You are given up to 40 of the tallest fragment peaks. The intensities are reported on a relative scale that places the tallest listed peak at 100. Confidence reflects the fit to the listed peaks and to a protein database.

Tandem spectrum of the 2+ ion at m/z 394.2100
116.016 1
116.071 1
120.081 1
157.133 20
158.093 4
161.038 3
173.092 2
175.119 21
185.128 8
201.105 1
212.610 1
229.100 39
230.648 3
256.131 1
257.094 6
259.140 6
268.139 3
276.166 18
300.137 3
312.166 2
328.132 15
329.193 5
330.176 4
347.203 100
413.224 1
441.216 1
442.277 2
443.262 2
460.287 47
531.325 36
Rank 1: C(+39.99)LALATR (prob. 75%)
Neutral mass: 786.405 Da
Fragment ions:
116.016 1 a1
116.071 1 none
120.081 1 none
157.133 20 int(LA-CO)
158.093 4 y1-NH3
161.038 3 none
173.092 2 int(AT)
175.119 21 y1
185.128 8 int(LA)
201.105 1 none
212.610 1 none
229.100 39 a2
230.648 3 y4^2
256.131 1 none
257.094 6 b2
259.140 6 y2-NH3
268.139 3 none
276.166 18 y2
300.137 3 a3
312.166 2 none
328.132 15 b3
329.193 5 y3-H2O
330.176 4 y3-NH3
347.203 100 y3
413.224 1 a4
441.216 1 b4
442.277 2 y4-H2O
443.262 2 y4-NH3
460.287 47 y4
531.325 36 y5

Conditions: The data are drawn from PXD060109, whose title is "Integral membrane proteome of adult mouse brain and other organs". Sample organism: Mus musculus. Sample conditions: genotype: wild type; material: skeletal muscle; extract: integral membrane fraction (carbonate-extracted); time: adult. Protein cleavage by trypsin.